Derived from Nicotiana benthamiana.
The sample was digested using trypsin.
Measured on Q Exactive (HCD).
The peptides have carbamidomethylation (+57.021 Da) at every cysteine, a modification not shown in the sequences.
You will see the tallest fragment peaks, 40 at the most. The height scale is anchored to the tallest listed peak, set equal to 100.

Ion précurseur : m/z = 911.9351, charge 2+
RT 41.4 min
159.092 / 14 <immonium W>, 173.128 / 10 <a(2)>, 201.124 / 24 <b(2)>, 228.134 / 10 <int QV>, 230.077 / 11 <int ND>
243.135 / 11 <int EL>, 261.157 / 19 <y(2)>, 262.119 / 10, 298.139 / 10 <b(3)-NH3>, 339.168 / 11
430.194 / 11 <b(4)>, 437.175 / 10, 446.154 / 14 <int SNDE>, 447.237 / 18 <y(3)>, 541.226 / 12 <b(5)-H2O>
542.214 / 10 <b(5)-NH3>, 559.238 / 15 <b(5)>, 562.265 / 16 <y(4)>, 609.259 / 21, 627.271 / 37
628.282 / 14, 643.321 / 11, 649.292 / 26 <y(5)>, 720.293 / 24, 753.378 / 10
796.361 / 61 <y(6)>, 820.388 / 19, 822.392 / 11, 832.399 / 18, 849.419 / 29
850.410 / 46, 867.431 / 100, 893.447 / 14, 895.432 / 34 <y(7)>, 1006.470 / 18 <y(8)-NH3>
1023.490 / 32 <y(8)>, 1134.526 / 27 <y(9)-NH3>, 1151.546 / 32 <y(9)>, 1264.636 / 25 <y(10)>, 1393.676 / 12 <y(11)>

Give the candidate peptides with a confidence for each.
LSNDELQQVFSDWNK
How sure: high, 99%

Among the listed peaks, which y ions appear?
y2, y3, y4, y5, y6, y7, y8, y9, y10 and y11.